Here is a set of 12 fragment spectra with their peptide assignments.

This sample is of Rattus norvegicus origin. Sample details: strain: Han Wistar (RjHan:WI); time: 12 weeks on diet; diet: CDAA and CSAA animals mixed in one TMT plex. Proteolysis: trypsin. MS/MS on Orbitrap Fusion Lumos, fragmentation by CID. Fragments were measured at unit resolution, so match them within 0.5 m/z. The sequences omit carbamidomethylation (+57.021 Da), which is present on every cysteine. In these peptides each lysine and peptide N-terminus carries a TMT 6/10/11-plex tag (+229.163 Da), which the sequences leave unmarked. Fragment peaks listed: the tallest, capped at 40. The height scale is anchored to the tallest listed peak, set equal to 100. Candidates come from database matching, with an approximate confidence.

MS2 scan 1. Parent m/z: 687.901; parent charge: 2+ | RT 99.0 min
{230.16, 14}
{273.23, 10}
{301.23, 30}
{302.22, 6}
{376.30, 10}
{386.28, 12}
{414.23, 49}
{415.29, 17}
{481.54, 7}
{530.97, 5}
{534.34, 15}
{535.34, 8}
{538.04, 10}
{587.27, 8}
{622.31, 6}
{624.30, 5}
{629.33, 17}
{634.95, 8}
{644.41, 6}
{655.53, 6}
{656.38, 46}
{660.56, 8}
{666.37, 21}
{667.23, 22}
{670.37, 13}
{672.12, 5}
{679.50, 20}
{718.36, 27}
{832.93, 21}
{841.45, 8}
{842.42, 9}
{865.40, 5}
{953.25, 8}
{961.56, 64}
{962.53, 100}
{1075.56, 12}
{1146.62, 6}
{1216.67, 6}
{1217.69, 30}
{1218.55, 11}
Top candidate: ALPGSGEGTK
Posterior probability: 98%
Bonds covered: 5 of 9; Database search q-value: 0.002; Measured neutral mass: 1373.787 Da; Order taken from the database: P3-S5, G6-E7, G8-T9
Peak identities:
{230.16, 14} <n/a>
{273.23, 10} <a1>
{301.23, 30} <b1>
{302.22, 6} <n/a>
{376.30, 10} <y1>
{386.28, 12} <a2>
{414.23, 49} <b2>
{415.29, 17} <b2+i>
{481.54, 7} <y8^2>
{530.97, 5} <n/a>
{534.34, 15} <y3>
{535.34, 8} <n/a>
{538.04, 10} <y9^2>
{587.27, 8} <n/a>
{622.31, 6} <n/a>
{624.30, 5} <n/a>
{629.33, 17} <n/a>
{634.95, 8} <n/a>
{644.41, 6} <n/a>
{655.53, 6} <b5>
{656.38, 46} <n/a>
{660.56, 8} <n/a>
{666.37, 21} <n/a>
{667.23, 22} <n/a>
{670.37, 13} <n/a>
{672.12, 5} <n/a>
{679.50, 20} <n/a>
{718.36, 27} <n/a>
{832.93, 21} <n/a>
{841.45, 8} <b7>
{842.42, 9} <n/a>
{865.40, 5} <n/a>
{953.25, 8} <n/a>
{961.56, 64} <y8>
{962.53, 100} <n/a>
{1075.56, 12} <n/a>
{1146.62, 6} <n/a>
{1216.67, 6} <n/a>
{1217.69, 30} <n/a>
{1218.55, 11} <n/a>

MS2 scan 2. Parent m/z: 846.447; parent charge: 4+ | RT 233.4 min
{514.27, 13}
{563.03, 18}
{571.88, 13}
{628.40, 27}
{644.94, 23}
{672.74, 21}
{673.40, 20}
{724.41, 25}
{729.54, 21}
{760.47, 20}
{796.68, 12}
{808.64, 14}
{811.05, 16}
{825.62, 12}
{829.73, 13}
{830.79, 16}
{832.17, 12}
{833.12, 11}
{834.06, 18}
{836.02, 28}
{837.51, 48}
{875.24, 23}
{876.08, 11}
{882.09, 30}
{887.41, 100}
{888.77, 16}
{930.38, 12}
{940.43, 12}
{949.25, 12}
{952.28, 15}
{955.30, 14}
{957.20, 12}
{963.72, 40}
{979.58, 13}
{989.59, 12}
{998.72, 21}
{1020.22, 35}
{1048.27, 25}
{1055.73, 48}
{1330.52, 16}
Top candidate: ICGLSPTTTLAIYFEVVNQHNAPIPQGGR
Posterior probability: 90%
Bonds covered: 12 of 28; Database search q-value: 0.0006; Measured neutral mass: 3381.759 Da; Order taken from the database: I1-L4, P6-L10, N18-A22, P23-I24, P25-R29
Peak identities:
{514.27, 13} <y5>
{563.03, 18} <n/a>
{571.88, 13} <n/a>
{628.40, 27} <n/a>
{644.94, 23} <y12^2>
{672.74, 21} <n/a>
{673.40, 20} <b4>
{724.41, 25} <y7>
{729.54, 21} <n/a>
{760.47, 20} <b5>
{796.68, 12} <n/a>
{808.64, 14} <y15^2>
{811.05, 16} <n/a>
{825.62, 12} <n/a>
{829.73, 13} <n/a>
{830.79, 16} <n/a>
{832.17, 12} <n/a>
{833.12, 11} <n/a>
{834.06, 18} <n/a>
{836.02, 28} <n/a>
{837.51, 48} <n/a>
{875.24, 23} <n/a>
{876.08, 11} <n/a>
{882.09, 30} <y16^2>
{887.41, 100} <n/a>
{888.77, 16} <n/a>
{930.38, 12} <n/a>
{940.43, 12} <n/a>
{949.25, 12} <b15^2>
{952.28, 15} <n/a>
{955.30, 14} <n/a>
{957.20, 12} <n/a>
{963.72, 40} <y17^2>
{979.58, 13} <n/a>
{989.59, 12} <b16-H2O^2>
{998.72, 21} <b16^2>
{1020.22, 35} <y18^2>
{1048.27, 25} <b17^2>
{1055.73, 48} <y19^2>
{1330.52, 16} <b22^2>

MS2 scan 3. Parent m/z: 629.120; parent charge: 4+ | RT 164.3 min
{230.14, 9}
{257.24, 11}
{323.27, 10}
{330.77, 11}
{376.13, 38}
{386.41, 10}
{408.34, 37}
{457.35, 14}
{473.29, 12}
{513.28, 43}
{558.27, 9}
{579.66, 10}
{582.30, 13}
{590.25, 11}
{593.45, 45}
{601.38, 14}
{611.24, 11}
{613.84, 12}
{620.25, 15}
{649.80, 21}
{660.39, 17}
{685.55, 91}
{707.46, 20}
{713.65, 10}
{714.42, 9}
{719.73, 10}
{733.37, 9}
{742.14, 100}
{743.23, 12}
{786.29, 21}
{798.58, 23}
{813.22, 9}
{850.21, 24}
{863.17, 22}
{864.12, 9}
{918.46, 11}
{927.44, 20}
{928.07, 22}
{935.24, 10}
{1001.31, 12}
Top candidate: KLDAGNQLALIEEFHK
Posterior probability: 99%
Bonds covered: 11 of 15; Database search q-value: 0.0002; Measured neutral mass: 2512.451 Da; Order taken from the database: K1-D3, A4-G5, N6-Q7
Peak identities:
{230.14, 9} <n/a>
{257.24, 11} <y2^2>
{323.27, 10} <n/a>
{330.77, 11} <y3^2>
{376.13, 38} <y1>
{386.41, 10} <n/a>
{408.34, 37} <b3^2>
{457.35, 14} <n/a>
{473.29, 12} <n/a>
{513.28, 43} <y2>
{558.27, 9} <n/a>
{579.66, 10} <n/a>
{582.30, 13} <n/a>
{590.25, 11} <n/a>
{593.45, 45} <b7^2>
{601.38, 14} <n/a>
{611.24, 11} <n/a>
{613.84, 12} <n/a>
{620.25, 15} <n/a>
{649.80, 21} <b8^2>
{660.39, 17} <y3>
{685.55, 91} <b9^2>
{707.46, 20} <n/a>
{713.65, 10} <b15^3>
{714.42, 9} <n/a>
{719.73, 10} <n/a>
{733.37, 9} <n/a>
{742.14, 100} <b10^2>
{743.23, 12} <n/a>
{786.29, 21} <y11^2>
{798.58, 23} <b11^2>
{813.22, 9} <n/a>
{850.21, 24} <y13^2>
{863.17, 22} <b12^2>
{864.12, 9} <n/a>
{918.46, 11} <y5>
{927.44, 20} <b13^2>
{928.07, 22} <n/a>
{935.24, 10} <n/a>
{1001.31, 12} <b14^2>

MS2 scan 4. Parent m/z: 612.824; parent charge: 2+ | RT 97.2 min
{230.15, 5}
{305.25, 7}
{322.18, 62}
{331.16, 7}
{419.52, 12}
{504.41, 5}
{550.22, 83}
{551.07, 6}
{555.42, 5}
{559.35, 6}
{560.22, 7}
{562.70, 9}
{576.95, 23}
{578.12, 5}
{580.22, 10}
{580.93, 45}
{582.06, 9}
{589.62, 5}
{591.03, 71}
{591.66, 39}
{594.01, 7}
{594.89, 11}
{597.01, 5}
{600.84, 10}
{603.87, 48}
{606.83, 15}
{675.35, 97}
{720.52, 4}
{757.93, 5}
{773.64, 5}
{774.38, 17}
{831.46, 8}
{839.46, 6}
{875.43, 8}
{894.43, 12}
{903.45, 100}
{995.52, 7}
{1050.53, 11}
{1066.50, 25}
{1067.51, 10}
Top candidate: TTQDVEFR
Posterior probability: 99%
Bonds covered: 6 of 7; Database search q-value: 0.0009; Measured neutral mass: 1223.633 Da; Order taken from the database: T2-Q3
Peak identities:
{230.15, 5} <n/a>
{305.25, 7} <y2-NH3>
{322.18, 62} <y2>
{331.16, 7} <b1>
{419.52, 12} <n/a>
{504.41, 5} <n/a>
{550.22, 83} <y4>
{551.07, 6} <y4+i>
{555.42, 5} <n/a>
{559.35, 6} <n/a>
{560.22, 7} <b3>
{562.70, 9} <n/a>
{576.95, 23} <n/a>
{578.12, 5} <n/a>
{580.22, 10} <n/a>
{580.93, 45} <n/a>
{582.06, 9} <n/a>
{589.62, 5} <n/a>
{591.03, 71} <n/a>
{591.66, 39} <n/a>
{594.01, 7} <n/a>
{594.89, 11} <n/a>
{597.01, 5} <n/a>
{600.84, 10} <n/a>
{603.87, 48} <precursor-H2O^2>
{606.83, 15} <n/a>
{675.35, 97} <b4>
{720.52, 4} <n/a>
{757.93, 5} <n/a>
{773.64, 5} <n/a>
{774.38, 17} <b5>
{831.46, 8} <n/a>
{839.46, 6} <n/a>
{875.43, 8} <a6>
{894.43, 12} <y7>
{903.45, 100} <b6>
{995.52, 7} <n/a>
{1050.53, 11} <b7>
{1066.50, 25} <n/a>
{1067.51, 10} <n/a>

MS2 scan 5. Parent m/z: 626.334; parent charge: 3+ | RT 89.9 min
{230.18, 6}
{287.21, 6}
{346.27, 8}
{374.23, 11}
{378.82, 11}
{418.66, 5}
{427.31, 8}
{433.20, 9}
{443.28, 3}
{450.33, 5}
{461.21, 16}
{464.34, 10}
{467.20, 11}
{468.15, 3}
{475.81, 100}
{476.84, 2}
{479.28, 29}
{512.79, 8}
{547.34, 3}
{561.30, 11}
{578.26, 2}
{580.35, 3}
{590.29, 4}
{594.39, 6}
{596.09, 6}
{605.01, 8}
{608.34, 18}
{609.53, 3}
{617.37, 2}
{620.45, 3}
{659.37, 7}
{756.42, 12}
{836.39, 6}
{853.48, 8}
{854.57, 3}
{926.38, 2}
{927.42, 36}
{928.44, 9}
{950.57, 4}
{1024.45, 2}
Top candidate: THEIGCPPPPEGK
Posterior probability: 99%
Bonds covered: 5 of 12; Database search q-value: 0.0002; Measured neutral mass: 1875.980 Da; Order taken from the database: T1-C6, P10-E11, G12-K13
Peak identities:
{230.18, 6} <n/a>
{287.21, 6} <n/a>
{346.27, 8} <n/a>
{374.23, 11} <n/a>
{378.82, 11} <y5^2>
{418.66, 5} <n/a>
{427.31, 8} <y6^2>
{433.20, 9} <y2>
{443.28, 3} <n/a>
{450.33, 5} <b2-H2O>
{461.21, 16} <n/a>
{464.34, 10} <b6^2>
{467.20, 11} <y7-NH3^2 or y7-H2O^2>
{468.15, 3} <n/a>
{475.81, 100} <y7^2>
{476.84, 2} <n/a>
{479.28, 29} <n/a>
{512.79, 8} <b7^2>
{547.34, 3} <n/a>
{561.30, 11} <b8^2>
{578.26, 2} <n/a>
{580.35, 3} <n/a>
{590.29, 4} <n/a>
{594.39, 6} <n/a>
{596.09, 6} <n/a>
{605.01, 8} <n/a>
{608.34, 18} <n/a>
{609.53, 3} <n/a>
{617.37, 2} <n/a>
{620.45, 3} <precursor-H2O^3>
{659.37, 7} <y4>
{756.42, 12} <y5>
{836.39, 6} <n/a>
{853.48, 8} <y6>
{854.57, 3} <y6+i>
{926.38, 2} <n/a>
{927.42, 36} <b6>
{928.44, 9} <b6+i>
{950.57, 4} <y7>
{1024.45, 2} <b7>

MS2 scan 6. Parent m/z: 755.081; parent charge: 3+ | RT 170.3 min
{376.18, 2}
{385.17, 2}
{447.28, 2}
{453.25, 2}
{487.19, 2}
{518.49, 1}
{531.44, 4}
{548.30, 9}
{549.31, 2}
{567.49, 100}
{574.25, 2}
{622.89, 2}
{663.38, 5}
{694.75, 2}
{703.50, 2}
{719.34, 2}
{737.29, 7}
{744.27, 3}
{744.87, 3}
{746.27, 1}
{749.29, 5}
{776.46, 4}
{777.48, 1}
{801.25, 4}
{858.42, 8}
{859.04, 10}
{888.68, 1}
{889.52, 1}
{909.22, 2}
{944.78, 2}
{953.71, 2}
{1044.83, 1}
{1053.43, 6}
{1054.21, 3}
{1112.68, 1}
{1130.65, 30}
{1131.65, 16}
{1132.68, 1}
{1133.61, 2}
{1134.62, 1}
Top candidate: QEFDRLDPSAVLDTAK
Posterior probability: 99%
Bonds covered: 5 of 15; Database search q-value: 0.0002; Measured neutral mass: 2262.221 Da; Order taken from the database: Q1-D7, P8-V11, T14-A15
Peak identities:
{376.18, 2} <y1>
{385.17, 2} <n/a>
{447.28, 2} <n/a>
{453.25, 2} <n/a>
{487.19, 2} <n/a>
{518.49, 1} <n/a>
{531.44, 4} <n/a>
{548.30, 9} <y3>
{549.31, 2} <y3+i>
{567.49, 100} <b7^2>
{574.25, 2} <n/a>
{622.89, 2} <n/a>
{663.38, 5} <y4>
{694.75, 2} <n/a>
{703.50, 2} <n/a>
{719.34, 2} <n/a>
{737.29, 7} <n/a>
{744.27, 3} <b11^2>
{744.87, 3} <n/a>
{746.27, 1} <n/a>
{749.29, 5} <n/a>
{776.46, 4} <y5>
{777.48, 1} <y5+i>
{801.25, 4} <b12^2>
{858.42, 8} <n/a>
{859.04, 10} <n/a>
{888.68, 1} <n/a>
{889.52, 1} <n/a>
{909.22, 2} <n/a>
{944.78, 2} <n/a>
{953.71, 2} <n/a>
{1044.83, 1} <n/a>
{1053.43, 6} <n/a>
{1054.21, 3} <n/a>
{1112.68, 1} <n/a>
{1130.65, 30} <y9>
{1131.65, 16} <y9+i>
{1132.68, 1} <n/a>
{1133.61, 2} <b7>
{1134.62, 1} <b7+i>

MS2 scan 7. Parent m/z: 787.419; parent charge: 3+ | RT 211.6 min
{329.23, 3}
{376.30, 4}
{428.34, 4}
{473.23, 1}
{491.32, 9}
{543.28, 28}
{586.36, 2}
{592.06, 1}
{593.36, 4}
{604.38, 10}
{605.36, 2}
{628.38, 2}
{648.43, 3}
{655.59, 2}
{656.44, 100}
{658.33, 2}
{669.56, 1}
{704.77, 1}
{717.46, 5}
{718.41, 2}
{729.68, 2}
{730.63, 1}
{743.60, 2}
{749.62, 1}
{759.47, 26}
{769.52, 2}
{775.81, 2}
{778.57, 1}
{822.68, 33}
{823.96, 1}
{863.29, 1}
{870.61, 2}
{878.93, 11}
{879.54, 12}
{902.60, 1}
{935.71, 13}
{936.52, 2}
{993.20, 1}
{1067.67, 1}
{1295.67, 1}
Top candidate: TYVPM(+15.99)TEDIYNAIIDK
Posterior probability: 90%
Bonds covered: 6 of 15; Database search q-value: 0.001; Measured neutral mass: 2359.235 Da; Order taken from the database: T1-V3, P4-I9, Y10-A12
Peak identities:
{329.23, 3} <n/a>
{376.30, 4} <y1>
{428.34, 4} <n/a>
{473.23, 1} <n/a>
{491.32, 9} <y2>
{543.28, 28} <n/a>
{586.36, 2} <n/a>
{592.06, 1} <n/a>
{593.36, 4} <b3>
{604.38, 10} <y3>
{605.36, 2} <y3+i>
{628.38, 2} <n/a>
{648.43, 3} <b9^2>
{655.59, 2} <n/a>
{656.44, 100} <n/a>
{658.33, 2} <n/a>
{669.56, 1} <n/a>
{704.77, 1} <n/a>
{717.46, 5} <y4>
{718.41, 2} <y4+i>
{729.68, 2} <n/a>
{730.63, 1} <n/a>
{743.60, 2} <n/a>
{749.62, 1} <n/a>
{759.47, 26} <n/a>
{769.52, 2} <n/a>
{775.81, 2} <n/a>
{778.57, 1} <n/a>
{822.68, 33} <b12^2>
{823.96, 1} <n/a>
{863.29, 1} <n/a>
{870.61, 2} <n/a>
{878.93, 11} <b13^2>
{879.54, 12} <n/a>
{902.60, 1} <n/a>
{935.71, 13} <b14^2>
{936.52, 2} <n/a>
{993.20, 1} <n/a>
{1067.67, 1} <n/a>
{1295.67, 1} <b9>

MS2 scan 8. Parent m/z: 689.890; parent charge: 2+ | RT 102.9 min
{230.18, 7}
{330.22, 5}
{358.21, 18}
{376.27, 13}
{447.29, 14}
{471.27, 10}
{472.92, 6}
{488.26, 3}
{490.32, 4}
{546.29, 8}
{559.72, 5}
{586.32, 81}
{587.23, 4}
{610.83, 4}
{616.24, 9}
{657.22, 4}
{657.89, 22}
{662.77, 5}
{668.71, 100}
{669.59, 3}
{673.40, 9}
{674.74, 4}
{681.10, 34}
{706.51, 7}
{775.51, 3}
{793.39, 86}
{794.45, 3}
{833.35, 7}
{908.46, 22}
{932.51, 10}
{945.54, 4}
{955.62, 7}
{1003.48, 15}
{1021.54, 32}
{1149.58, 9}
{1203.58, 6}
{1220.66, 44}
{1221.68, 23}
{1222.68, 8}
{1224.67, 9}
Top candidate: QLDSCVAK
Posterior probability: 99%
Bonds covered: 7 of 7; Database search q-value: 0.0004; Measured neutral mass: 1377.765 Da; Order taken from the database: none
Peak identities:
{230.18, 7} <n/a>
{330.22, 5} <a1>
{358.21, 18} <b1>
{376.27, 13} <y1>
{447.29, 14} <y2>
{471.27, 10} <b2>
{472.92, 6} <n/a>
{488.26, 3} <n/a>
{490.32, 4} <n/a>
{546.29, 8} <y3>
{559.72, 5} <n/a>
{586.32, 81} <b3>
{587.23, 4} <b3+i>
{610.83, 4} <n/a>
{616.24, 9} <n/a>
{657.22, 4} <n/a>
{657.89, 22} <n/a>
{662.77, 5} <n/a>
{668.71, 100} <n/a>
{669.59, 3} <n/a>
{673.40, 9} <b4>
{674.74, 4} <n/a>
{681.10, 34} <precursor-H2O^2>
{706.51, 7} <y4>
{775.51, 3} <y5-H2O>
{793.39, 86} <y5>
{794.45, 3} <y5+i>
{833.35, 7} <b5>
{908.46, 22} <y6>
{932.51, 10} <b6>
{945.54, 4} <n/a>
{955.62, 7} <n/a>
{1003.48, 15} <b7>
{1021.54, 32} <y7>
{1149.58, 9} <n/a>
{1203.58, 6} <n/a>
{1220.66, 44} <n/a>
{1221.68, 23} <n/a>
{1222.68, 8} <n/a>
{1224.67, 9} <n/a>

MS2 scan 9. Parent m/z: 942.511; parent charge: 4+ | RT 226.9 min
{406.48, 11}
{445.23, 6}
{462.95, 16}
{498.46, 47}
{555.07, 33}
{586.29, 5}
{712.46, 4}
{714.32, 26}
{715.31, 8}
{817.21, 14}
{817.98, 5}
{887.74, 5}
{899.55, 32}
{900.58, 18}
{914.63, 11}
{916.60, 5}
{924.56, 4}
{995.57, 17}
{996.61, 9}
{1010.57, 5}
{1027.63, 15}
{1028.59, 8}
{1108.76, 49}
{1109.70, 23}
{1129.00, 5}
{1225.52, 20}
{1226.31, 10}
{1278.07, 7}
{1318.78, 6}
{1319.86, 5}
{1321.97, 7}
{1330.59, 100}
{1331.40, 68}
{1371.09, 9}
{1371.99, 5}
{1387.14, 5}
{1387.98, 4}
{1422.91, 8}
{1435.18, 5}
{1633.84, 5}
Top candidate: GSPDQPLALPLPEQVQEQVQEQVQPKPLES
Posterior probability: 90%
Bonds covered: 10 of 29; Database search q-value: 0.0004; Measured neutral mass: 3766.015 Da; Order taken from the database: G1-D4, P10-L11, P12-V23, P25-K26, P27-S30
Peak identities:
{406.48, 11} <b6^2>
{445.23, 6} <y4>
{462.95, 16} <b7^2>
{498.46, 47} <b8^2>
{555.07, 33} <b9^2>
{586.29, 5} <b4>
{712.46, 4} <n/a>
{714.32, 26} <b5>
{715.31, 8} <b5+i>
{817.21, 14} <n/a>
{817.98, 5} <n/a>
{887.74, 5} <n/a>
{899.55, 32} <y6>
{900.58, 18} <y6+i>
{914.63, 11} <n/a>
{916.60, 5} <n/a>
{924.56, 4} <b7>
{995.57, 17} <b8>
{996.61, 9} <b8+i>
{1010.57, 5} <y7-NH3>
{1027.63, 15} <y7>
{1028.59, 8} <y7+i>
{1108.76, 49} <b9>
{1109.70, 23} <n/a>
{1129.00, 5} <n/a>
{1225.52, 20} <y19^2>
{1226.31, 10} <n/a>
{1278.07, 7} <n/a>
{1318.78, 6} <b11>
{1319.86, 5} <b11+i>
{1321.97, 7} <n/a>
{1330.59, 100} <y21^2>
{1331.40, 68} <n/a>
{1371.09, 9} <b23^2>
{1371.99, 5} <n/a>
{1387.14, 5} <n/a>
{1387.98, 4} <n/a>
{1422.91, 8} <n/a>
{1435.18, 5} <n/a>
{1633.84, 5} <n/a>

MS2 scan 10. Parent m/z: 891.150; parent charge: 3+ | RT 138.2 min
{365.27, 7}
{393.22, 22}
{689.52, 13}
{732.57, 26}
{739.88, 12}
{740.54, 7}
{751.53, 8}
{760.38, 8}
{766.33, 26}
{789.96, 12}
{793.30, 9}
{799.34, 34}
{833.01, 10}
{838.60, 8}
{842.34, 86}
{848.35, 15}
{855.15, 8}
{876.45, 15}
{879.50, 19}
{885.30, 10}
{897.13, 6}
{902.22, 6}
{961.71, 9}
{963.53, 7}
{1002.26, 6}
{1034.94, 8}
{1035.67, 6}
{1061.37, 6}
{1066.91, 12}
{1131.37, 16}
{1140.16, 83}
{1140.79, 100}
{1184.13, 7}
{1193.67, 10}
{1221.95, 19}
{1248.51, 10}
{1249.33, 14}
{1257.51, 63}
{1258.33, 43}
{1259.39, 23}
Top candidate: YPLFEGQETGKKETVEE
Posterior probability: 90%
Bonds covered: 9 of 16; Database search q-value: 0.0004; Measured neutral mass: 2670.428 Da; Order taken from the database: P2-L3, G6-E8, T9-K11, K12-T14
Peak identities:
{365.27, 7} <a1>
{393.22, 22} <b1>
{689.52, 13} <y8^2 or b12^3>
{732.57, 26} <b13^3 or b4-H2O>
{739.88, 12} <y9^2>
{740.54, 7} <n/a>
{751.53, 8} <n/a>
{760.38, 8} <n/a>
{766.33, 26} <b14^3>
{789.96, 12} <n/a>
{793.30, 9} <n/a>
{799.34, 34} <b15^3>
{833.01, 10} <n/a>
{838.60, 8} <n/a>
{842.34, 86} <b16^3>
{848.35, 15} <n/a>
{855.15, 8} <b11^2>
{876.45, 15} <n/a>
{879.50, 19} <b5>
{885.30, 10} <precursor-H2O^3>
{897.13, 6} <y12^2>
{902.22, 6} <n/a>
{961.71, 9} <y13^2>
{963.53, 7} <y6>
{1002.26, 6} <n/a>
{1034.94, 8} <y14^2>
{1035.67, 6} <n/a>
{1061.37, 6} <n/a>
{1066.91, 12} <n/a>
{1131.37, 16} <n/a>
{1140.16, 83} <y16^2>
{1140.79, 100} <n/a>
{1184.13, 7} <n/a>
{1193.67, 10} <b8>
{1221.95, 19} <n/a>
{1248.51, 10} <n/a>
{1249.33, 14} <n/a>
{1257.51, 63} <n/a>
{1258.33, 43} <n/a>
{1259.39, 23} <n/a>

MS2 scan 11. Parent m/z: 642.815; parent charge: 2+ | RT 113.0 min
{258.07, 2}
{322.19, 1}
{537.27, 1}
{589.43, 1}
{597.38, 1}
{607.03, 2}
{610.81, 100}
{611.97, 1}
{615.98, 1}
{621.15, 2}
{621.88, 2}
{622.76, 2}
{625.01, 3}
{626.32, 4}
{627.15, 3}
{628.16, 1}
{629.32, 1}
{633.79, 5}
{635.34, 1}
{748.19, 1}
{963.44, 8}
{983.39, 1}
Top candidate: FCPSIEM(+15.99)R
Posterior probability: 90%
Bonds covered: 1 of 7; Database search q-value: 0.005; Measured neutral mass: 1283.615 Da; Order taken from the database: F1-E6, M7-R8
Peak identities:
{258.07, 2} <n/a>
{322.19, 1} <n/a>
{537.27, 1} <n/a>
{589.43, 1} <n/a>
{597.38, 1} <n/a>
{607.03, 2} <n/a>
{610.81, 100} <n/a>
{611.97, 1} <n/a>
{615.98, 1} <n/a>
{621.15, 2} <n/a>
{621.88, 2} <n/a>
{622.76, 2} <n/a>
{625.01, 3} <n/a>
{626.32, 4} <n/a>
{627.15, 3} <n/a>
{628.16, 1} <n/a>
{629.32, 1} <n/a>
{633.79, 5} <precursor-H2O^2>
{635.34, 1} <n/a>
{748.19, 1} <n/a>
{963.44, 8} <b6>
{983.39, 1} <n/a>

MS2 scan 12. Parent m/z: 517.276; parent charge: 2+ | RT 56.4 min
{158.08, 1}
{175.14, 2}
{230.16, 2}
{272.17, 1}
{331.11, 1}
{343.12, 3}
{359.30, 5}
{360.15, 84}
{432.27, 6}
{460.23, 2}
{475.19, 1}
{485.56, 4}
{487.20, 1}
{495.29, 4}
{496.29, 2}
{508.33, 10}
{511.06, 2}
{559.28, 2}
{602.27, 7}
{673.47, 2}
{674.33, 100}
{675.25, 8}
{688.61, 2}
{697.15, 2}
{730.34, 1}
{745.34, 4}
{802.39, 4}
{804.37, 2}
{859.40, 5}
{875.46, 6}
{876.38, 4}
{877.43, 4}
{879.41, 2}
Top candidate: ETVDAGGR
Posterior probability: 99%
Bonds covered: 7 of 7; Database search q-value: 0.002; Measured neutral mass: 1032.537 Da; Order taken from the database: none
Peak identities:
{158.08, 1} <n/a>
{175.14, 2} <y1>
{230.16, 2} <n/a>
{272.17, 1} <n/a>
{331.11, 1} <n/a>
{343.12, 3} <y4-NH3>
{359.30, 5} <b1>
{360.15, 84} <y4>
{432.27, 6} <a2>
{460.23, 2} <b2>
{475.19, 1} <n/a>
{485.56, 4} <n/a>
{487.20, 1} <n/a>
{495.29, 4} <n/a>
{496.29, 2} <n/a>
{508.33, 10} <precursor-H2O^2>
{511.06, 2} <n/a>
{559.28, 2} <b3>
{602.27, 7} <n/a>
{673.47, 2} <n/a>
{674.33, 100} <b4>
{675.25, 8} <n/a>
{688.61, 2} <n/a>
{697.15, 2} <n/a>
{730.34, 1} <n/a>
{745.34, 4} <b5>
{802.39, 4} <b6>
{804.37, 2} <n/a>
{859.40, 5} <b7>
{875.46, 6} <n/a>
{876.38, 4} <n/a>
{877.43, 4} <n/a>
{879.41, 2} <n/a>